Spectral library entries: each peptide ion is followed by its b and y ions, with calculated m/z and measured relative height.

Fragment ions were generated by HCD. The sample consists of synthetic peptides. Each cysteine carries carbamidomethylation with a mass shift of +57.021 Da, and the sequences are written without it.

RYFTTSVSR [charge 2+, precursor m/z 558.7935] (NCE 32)
175.119; 999 <y1>
262.151; 59 <y2>
275.153; 235 <y5^2+>
320.172; 59 <b2>
448.251; 118 <y4>
467.240; 59 <b3>
549.299; 176 <y5>
568.288; 118 <b4>
650.347; 294 <y6>
669.336; 118 <b5>
756.367; 470 <b6>
797.415; 529 <y7>
855.436; 470 <b7>
942.468; 411 <b8>
960.479; 940 <y8>

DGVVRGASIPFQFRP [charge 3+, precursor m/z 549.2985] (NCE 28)
116.071; 40 <y1>
272.124; 30 <b3>
272.172; 10 <y2>
371.696; 30 <b8^2+>
396.214; 999 <y6^2+>
419.240; 100 <y3>
428.238; 10 <b9^2+>
452.756; 10 <y7^2+>
476.764; 20 <b10^2+>
547.299; 190 <y4>
655.352; 20 <b7>
687.886; 80 <y12^2+>
694.367; 180 <y5>
737.420; 10 <y13^2+>
742.384; 330 <b8>
765.912; 30 <b14^2+>
791.420; 599 <y6>
855.468; 529 <b9>

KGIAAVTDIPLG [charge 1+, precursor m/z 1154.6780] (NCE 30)
286.176; 90 <y3>
299.208; 70 <b3>
370.245; 120 <b4>
441.282; 200 <b5>
540.350; 420 <b6>
641.398; 140 <b7>
756.425; 939 <b8>
869.509; 999 <b9>
966.562; 30 <b10>
1079.646; 50 <b11>

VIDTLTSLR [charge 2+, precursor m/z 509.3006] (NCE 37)
175.119; 250 <y1>
213.160; 120 <b2>
288.203; 40 <y2>
328.187; 40 <b3>
375.235; 50 <y3>
429.234; 10 <b4>
476.283; 200 <y4>
589.367; 130 <y5>
643.366; 10 <b6>
690.414; 360 <y6>
805.441; 999 <y7>
918.525; 150 <y8>

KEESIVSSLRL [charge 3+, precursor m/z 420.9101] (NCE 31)
132.102; 80 <y1>
258.145; 80 <b2>
288.203; 60 <y2>
387.187; 60 <b3>
401.287; 130 <y3>
474.219; 130 <b4>
488.319; 220 <y4>
575.351; 999 <y5>
587.304; 320 <b5>
674.420; 160 <y6>

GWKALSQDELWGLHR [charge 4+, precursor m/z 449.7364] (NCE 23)
175.119; 150 <y1>
241.645; 90 <y4^2+>
244.108; 350 <b2>
278.666; 80 <b5^2+>
312.178; 160 <y2>
334.685; 220 <y5^2+>
342.510; 80 <y8^3+>
372.203; 90 <b3>
385.196; 130 <y9^3+>
386.211; 60 <b7^2+>
391.227; 310 <y6^2+>
414.207; 190 <y10^3+>
425.262; 90 <y3>
443.240; 150 <b4>
443.725; 80 <b8^2+>
455.748; 130 <y7^2+>
482.283; 709 <y4>
513.262; 999 <y8^2+>
518.279; 759 <y13^3+>
556.324; 300 <b5>
577.291; 130 <y9^2+>
580.306; 50 <y14^3+>
620.807; 180 <y10^2+>
643.356; 160 <b6>
668.363; 430 <y5>
677.349; 50 <y11^2+>
781.447; 100 <y6>